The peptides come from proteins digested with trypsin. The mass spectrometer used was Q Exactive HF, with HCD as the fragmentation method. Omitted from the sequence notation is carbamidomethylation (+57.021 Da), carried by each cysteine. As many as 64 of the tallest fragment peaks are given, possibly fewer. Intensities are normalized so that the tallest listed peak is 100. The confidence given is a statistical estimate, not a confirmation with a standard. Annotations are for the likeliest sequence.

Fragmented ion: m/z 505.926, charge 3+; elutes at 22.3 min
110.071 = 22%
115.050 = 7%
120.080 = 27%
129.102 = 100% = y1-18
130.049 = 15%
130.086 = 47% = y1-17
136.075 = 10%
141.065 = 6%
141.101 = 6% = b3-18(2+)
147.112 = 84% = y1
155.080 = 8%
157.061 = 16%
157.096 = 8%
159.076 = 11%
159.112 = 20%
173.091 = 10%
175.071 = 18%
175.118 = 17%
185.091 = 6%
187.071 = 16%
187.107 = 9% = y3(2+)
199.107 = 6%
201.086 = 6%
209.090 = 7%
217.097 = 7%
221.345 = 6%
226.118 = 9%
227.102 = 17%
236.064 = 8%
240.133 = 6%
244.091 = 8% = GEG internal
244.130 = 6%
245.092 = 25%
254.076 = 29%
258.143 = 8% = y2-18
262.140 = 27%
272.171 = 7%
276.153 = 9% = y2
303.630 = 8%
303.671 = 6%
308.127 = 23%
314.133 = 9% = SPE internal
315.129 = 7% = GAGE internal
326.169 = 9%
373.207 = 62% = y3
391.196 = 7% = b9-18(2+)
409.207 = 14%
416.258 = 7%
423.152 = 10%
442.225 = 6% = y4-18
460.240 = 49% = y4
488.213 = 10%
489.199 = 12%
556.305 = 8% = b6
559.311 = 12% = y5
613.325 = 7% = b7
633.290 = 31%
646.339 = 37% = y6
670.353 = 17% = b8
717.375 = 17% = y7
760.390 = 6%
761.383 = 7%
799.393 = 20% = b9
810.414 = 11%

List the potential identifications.
KLGAGEGGEASVSPEK, probability 0.99

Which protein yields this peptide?
Treacle protein (TCOF1, Q13428, Homo sapiens), residues 1366 to 1381.

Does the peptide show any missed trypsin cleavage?
Missed after K1; count 1.

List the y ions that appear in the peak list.
y1, y2, y3, y4, y5, y6 and y7.

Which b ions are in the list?
b6, b7, b8 and b9.